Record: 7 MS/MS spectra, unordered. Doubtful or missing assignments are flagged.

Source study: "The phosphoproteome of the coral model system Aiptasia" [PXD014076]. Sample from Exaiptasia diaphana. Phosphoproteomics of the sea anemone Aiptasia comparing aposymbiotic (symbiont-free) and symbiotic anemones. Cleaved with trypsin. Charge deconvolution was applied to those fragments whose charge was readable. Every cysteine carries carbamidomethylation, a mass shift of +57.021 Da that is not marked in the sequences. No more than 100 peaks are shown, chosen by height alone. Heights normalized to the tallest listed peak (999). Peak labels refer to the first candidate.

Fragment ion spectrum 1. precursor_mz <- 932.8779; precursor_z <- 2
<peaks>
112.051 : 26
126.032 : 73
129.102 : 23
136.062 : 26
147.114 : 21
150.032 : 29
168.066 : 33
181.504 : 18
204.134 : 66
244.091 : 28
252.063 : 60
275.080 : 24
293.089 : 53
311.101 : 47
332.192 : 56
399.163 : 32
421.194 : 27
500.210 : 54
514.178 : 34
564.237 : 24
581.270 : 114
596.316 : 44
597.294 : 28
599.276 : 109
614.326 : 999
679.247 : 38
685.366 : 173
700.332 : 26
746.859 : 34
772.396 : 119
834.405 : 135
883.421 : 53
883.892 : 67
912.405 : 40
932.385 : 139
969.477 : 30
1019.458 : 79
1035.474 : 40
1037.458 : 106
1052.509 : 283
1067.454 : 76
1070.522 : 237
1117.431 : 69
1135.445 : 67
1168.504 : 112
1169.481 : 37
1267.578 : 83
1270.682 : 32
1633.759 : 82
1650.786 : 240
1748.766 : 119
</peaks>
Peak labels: 147.11 [y1 +K]; 204.13 [y2 +G]; 332.19 [y3 +Q]; 614.33 [y6 +PGQ]; 685.37 [y7 +A]; 772.40 [y8 +S]; 1067.45 [y10 +S[Phospho]Q]; 1168.50 [y11 +T]; 1267.58 [y12 +V]; 129.10 [y1-H2O]; 597.29 [y6-NH3]; 883.42 [y9-NH3]; 969.48 [y10-H3PO4]; 1070.52 [y11-H3PO4]; 399.16 [b5-H3PO4]; 500.21 [b6-H3PO4]; 599.28 [b7-H3PO4]; 679.25 [b7-H2O]; 700.33 [b8-H3PO4]; 883.89 [precursor-H3PO4++]
Proposed peptide: SAS[Phospho]GNTVTS[Phospho]QSAPGQQGK
Probability: 55%
Alternative assignments: S[Phospho]ASGNTVTS[Phospho]QSAPGQQGK - 40%
The site of the modification is ambiguous.

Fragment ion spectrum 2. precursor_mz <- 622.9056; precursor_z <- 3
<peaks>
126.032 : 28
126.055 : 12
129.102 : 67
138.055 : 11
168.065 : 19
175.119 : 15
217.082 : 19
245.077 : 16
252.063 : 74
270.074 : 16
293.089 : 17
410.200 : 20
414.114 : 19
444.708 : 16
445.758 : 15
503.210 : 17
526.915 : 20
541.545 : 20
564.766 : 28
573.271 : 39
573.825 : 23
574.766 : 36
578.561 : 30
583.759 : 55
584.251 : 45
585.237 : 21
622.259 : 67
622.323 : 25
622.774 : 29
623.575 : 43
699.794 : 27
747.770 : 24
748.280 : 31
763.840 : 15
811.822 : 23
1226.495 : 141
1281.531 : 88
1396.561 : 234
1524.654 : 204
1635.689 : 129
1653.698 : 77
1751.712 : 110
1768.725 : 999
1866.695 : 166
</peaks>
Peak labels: 175.12 [y1 +R]; 410.20 [y6++]; 747.77 [y11++]; 811.82 [y12++ +K]; 541.55 [y12+++]; 245.08 [b2 +DE]; 444.71 [y7-H3PO4++]; 583.76 [y9-H3PO4++]; 1281.53 [y10-H3PO4]; 1396.56 [y11-H3PO4]; 1524.65 [y12-H3PO4]; 1653.70 [y13-H3PO4]; 748.28 [b6-H2O]; 217.08 [a2]; 1866.70 [precursor]; 584.25 [y9-H3PO4++ isotope]
Proposed peptide: DEKDDYDS[Phospho]EEETRR
Probability: 90%
Alternative assignments: DEKDDYDSEEET[Phospho]RR - 10%
The site of the modification is ambiguous.

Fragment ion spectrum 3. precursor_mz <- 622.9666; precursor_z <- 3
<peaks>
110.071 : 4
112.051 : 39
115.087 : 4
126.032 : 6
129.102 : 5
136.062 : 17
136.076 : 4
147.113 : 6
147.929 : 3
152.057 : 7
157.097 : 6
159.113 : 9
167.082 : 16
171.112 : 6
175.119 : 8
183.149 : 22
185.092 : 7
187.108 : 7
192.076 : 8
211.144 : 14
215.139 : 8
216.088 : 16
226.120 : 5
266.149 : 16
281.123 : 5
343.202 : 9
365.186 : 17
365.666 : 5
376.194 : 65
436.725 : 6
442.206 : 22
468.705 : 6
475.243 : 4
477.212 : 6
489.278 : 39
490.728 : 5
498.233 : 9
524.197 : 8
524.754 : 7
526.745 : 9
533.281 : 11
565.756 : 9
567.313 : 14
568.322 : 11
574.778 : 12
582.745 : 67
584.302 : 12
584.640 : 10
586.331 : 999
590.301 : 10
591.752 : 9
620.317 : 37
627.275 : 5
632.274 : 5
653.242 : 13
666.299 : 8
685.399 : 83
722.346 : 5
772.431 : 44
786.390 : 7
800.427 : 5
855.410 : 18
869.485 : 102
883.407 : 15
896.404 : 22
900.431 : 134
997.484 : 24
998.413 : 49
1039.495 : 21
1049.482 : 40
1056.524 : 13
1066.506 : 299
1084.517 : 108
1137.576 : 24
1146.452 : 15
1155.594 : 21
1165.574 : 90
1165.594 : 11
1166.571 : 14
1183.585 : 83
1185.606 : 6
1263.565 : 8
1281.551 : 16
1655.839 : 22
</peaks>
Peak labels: 175.12 [y1 +R]; 376.19 [y4 +GGS]; 489.28 [y5 +L]; 586.33 [y6 +P]; 685.40 [y7 +V]; 343.20 [y7++]; 772.43 [y8 +S]; 869.49 [y9 +P]; 171.11 [b2 +LG]; 533.28 [b5 +PQH]; 998.41 [b9]; 591.75 [b11++ +PS]; 1281.55 [b12 +V]; 1655.84 [y17-H3PO4]; 786.39 [b8-H3PO4]; 900.43 [b9-H3PO4]; 997.48 [b10-H3PO4]; 1084.52 [b11-H3PO4]; 582.75 [b11-H2O++]; 1183.59 [b12-H3PO4]; 632.27 [b12-H2O++]; 157.10 [internal PS-CO]; 159.11 [internal SV-CO]; 167.08 [internal PS-H2O]; 183.15 [internal PL-CO]; 185.09 [internal PS]; 187.11 [internal SV]; 211.14 [internal PL]; 226.12 [internal PQ]; 110.07 [imm. H]
Proposed peptide: LGPQHS[Phospho]PSNPSVPLGGSR
Probability: 60%
Alternative assignments: LGPQHSPS[Phospho]NPSVPLGGSR - 40%
The site of the modification is ambiguous.

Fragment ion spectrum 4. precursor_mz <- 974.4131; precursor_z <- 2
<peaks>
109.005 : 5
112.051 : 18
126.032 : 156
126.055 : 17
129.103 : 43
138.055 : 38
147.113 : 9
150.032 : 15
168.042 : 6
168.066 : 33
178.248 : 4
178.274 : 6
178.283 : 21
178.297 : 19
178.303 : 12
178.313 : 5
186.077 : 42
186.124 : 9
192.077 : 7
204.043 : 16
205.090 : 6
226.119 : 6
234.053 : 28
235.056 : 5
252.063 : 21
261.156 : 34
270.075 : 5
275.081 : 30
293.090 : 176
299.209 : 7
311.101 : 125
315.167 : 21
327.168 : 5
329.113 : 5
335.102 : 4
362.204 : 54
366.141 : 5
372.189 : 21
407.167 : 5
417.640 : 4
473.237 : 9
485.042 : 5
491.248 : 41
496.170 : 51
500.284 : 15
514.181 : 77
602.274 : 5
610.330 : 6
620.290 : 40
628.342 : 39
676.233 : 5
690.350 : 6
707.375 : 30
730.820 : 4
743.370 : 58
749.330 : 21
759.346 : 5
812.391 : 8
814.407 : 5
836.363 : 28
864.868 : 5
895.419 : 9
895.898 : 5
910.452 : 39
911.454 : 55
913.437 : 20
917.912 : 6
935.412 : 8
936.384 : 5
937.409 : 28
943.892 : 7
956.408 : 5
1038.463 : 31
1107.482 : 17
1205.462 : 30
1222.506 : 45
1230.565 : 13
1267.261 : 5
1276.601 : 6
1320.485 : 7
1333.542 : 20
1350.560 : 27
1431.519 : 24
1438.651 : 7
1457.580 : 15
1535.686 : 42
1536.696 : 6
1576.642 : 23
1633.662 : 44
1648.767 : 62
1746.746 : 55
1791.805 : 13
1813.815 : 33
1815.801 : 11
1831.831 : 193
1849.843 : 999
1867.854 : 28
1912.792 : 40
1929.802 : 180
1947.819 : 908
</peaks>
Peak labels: 147.11 [y1 +K]; 261.16 [y2 +N]; 362.20 [y3 +T]; 491.25 [y4 +E]; 620.29 [y5 +E]; 749.33 [y6 +E]; 836.36 [y7 +S]; 937.41 [y8 +T]; 1038.46 [y9 +T]; 1205.46 [y10 +S[Phospho]]; 1320.49 [y11 +D]; 1576.64 [y13 +KQ]; 1633.66 [y14 +G]; 1746.75 [y15 +L]; 315.17 [b3 +SNL]; 372.19 [b4 +G]; 500.28 [b5 +K]; 628.34 [b6 +Q]; 743.37 [b7 +D]; 1457.58 [b13]; 129.10 [y1-H2O]; 473.24 [y4-H2O]; 602.27 [y5-H2O]; 1107.48 [y10-H3PO4]; 1222.51 [y11-H3PO4]; 1350.56 [y12-H3PO4]; 1431.52 [y12-NH3]; 1535.69 [y14-H3PO4]; 1648.77 [y15-H3PO4]; 864.87 [y15-H2O++]; 610.33 [b6-H2O]; 812.39 [b8-H3PO4]; 913.44 [b9-H3PO4]; 1230.57 [b12-H3PO4]; 1947.82 [precursor]; 1536.70 [y14-H3PO4 isotope]
Proposed peptide: SNLGKQDS[Phospho]TTSEEETNK
Probability: 95%
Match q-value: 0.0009

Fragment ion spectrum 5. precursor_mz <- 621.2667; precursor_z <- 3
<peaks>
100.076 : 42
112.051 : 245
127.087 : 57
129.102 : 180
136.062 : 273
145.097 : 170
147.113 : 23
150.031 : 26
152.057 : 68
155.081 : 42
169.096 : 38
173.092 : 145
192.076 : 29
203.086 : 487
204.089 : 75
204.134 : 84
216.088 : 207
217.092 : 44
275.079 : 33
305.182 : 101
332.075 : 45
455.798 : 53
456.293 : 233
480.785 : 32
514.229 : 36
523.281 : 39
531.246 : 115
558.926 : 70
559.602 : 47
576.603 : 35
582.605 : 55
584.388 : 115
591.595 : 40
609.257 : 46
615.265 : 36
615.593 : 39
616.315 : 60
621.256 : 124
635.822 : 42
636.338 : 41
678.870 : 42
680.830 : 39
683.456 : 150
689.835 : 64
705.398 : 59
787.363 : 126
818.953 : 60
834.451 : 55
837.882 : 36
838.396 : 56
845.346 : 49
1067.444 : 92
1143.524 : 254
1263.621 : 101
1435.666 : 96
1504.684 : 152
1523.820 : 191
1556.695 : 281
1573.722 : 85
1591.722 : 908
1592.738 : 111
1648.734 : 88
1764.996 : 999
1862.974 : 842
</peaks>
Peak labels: 147.11 [y1 +K]; 204.13 [y2 +G]; 305.18 [y3 +T]; 705.40 [y6 +WTI]; 1263.62 [y11]; 689.84 [y12++ +D]; 1435.67 [y13 +G]; 845.35 [y15++ +SS[Phospho]]; 173.09 [b2 +AT]; 129.10 [y1-H2O]; 680.83 [y12-H2O++]; 1504.68 [y14-H3PO4]; 1591.72 [y15-H3PO4]; 155.08 [b2-H2O]; 145.10 [a2]; 615.27 [precursor-H2O+++]; 615.59 [precursor-H2O+++ isotope]; 1592.74 [y15-H3PO4 isotope]
Proposed peptide: ATSS[Phospho]GDEGDKEWTITGK
Probability: 55%
Alternative assignments: ATS[Phospho]SGDEGDKEWTITGK - 45%
The site of the modification is ambiguous.

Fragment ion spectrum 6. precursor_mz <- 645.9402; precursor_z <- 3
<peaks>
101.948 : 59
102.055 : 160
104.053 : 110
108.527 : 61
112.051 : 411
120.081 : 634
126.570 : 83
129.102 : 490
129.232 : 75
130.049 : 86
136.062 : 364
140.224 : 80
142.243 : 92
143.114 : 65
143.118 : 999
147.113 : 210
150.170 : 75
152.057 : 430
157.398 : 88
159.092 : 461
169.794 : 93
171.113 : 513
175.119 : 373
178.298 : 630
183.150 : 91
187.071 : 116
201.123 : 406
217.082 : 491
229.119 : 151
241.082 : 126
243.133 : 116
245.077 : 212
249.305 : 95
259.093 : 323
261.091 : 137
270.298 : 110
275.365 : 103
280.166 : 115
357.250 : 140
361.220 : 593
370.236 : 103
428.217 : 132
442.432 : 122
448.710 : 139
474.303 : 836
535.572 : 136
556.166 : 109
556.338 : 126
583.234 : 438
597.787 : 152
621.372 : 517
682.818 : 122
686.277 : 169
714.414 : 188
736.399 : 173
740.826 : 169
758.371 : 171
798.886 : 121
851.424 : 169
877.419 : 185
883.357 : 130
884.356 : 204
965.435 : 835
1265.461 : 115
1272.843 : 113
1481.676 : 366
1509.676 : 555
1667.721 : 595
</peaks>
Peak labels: 175.12 [y1 +R]; 361.22 [y3 +SV]; 474.30 [y4 +L]; 621.37 [y5 +F]; 736.40 [y6 +D]; 851.42 [y7 +D]; 883.36 [y14++]; 171.11 [b2 +AV]; 1667.72 [y14-H3PO4]; 143.12 [a2]; 102.06 [imm. E]; 104.05 [imm. M]; 120.08 [imm. F]
Proposed peptide: AVMEKS[Phospho]DDEDDFLSVR
Probability: 90%
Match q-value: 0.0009

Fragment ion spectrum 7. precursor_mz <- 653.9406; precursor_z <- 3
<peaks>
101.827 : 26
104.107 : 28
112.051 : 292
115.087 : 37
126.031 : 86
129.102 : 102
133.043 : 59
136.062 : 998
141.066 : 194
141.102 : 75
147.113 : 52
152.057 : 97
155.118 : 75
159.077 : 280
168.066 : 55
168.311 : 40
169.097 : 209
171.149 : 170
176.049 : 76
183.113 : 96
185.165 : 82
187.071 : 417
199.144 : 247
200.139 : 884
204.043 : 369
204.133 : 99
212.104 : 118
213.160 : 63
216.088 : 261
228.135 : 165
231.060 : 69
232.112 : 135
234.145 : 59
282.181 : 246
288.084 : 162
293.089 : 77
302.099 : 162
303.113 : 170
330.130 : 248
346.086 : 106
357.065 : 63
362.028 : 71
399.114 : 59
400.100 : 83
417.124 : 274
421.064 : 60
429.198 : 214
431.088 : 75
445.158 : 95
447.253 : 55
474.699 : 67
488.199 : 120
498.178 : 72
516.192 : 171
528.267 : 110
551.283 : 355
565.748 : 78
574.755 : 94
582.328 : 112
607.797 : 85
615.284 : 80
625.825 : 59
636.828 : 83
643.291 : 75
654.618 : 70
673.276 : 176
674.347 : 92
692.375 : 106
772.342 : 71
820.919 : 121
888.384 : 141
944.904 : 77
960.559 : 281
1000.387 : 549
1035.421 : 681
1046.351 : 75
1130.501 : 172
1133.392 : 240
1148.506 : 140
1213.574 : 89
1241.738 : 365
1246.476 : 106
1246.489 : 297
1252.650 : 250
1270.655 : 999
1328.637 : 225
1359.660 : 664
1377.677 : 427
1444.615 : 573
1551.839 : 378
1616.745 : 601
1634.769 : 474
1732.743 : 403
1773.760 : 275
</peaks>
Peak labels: 147.11 [y1 +K]; 204.13 [y2 +G]; 447.25 [y4 +DK]; 1046.35 [y9]; 1133.39 [y10 +S]; 1246.49 [y11 +I]; 673.28 [y12++ +V]; 1444.62 [y13 +V]; 772.34 [y14++ +V]; 1773.76 [y16 +DD]; 944.90 [y17++ +D]; 187.07 [b2 +AD]; 302.10 [b3 +D]; 417.12 [b4 +D]; 516.19 [b5 +V]; 129.10 [y1-H2O]; 474.70 [y9-H3PO4++]; 1035.42 [y10-H3PO4]; 1148.51 [y11-H3PO4]; 574.76 [y11-H3PO4++]; 399.11 [b4-H2O]; 498.18 [b5-H2O]; 159.08 [a2]; 488.20 [a5]; 330.13 [internal DDV]; 346.09 [internal DDD]; 429.20 [internal DDVV]; 445.16 [internal DDDV]
Proposed peptide: ADDDVVVISSDDDS[Phospho]DKGK
Probability: 65%
Alternative assignments: ADDDVVVISS[Phospho]DDDSDKGK - 30%
The site of the modification is ambiguous.